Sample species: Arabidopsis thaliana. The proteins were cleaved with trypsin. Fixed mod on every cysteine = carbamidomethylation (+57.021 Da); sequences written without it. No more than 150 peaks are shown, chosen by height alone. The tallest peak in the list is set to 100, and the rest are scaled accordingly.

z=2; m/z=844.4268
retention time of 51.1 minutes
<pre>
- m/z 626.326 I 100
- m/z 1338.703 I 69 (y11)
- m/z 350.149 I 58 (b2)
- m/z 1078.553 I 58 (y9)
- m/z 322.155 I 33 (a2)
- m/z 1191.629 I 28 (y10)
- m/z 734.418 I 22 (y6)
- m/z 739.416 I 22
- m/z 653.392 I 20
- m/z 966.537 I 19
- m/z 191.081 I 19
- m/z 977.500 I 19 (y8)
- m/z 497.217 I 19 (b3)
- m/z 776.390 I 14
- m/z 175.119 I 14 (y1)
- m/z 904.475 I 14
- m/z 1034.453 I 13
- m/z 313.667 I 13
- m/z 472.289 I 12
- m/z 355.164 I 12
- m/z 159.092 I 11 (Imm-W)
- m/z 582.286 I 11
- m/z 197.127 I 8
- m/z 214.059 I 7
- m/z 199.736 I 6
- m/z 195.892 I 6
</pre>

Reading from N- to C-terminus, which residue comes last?
Arginine, R.

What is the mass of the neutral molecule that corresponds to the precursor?
It comes to 1686.839 Da, via (m/z − 1.00728) × 2.

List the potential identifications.
  YWFLTNEGIEFLR (prob. 99%)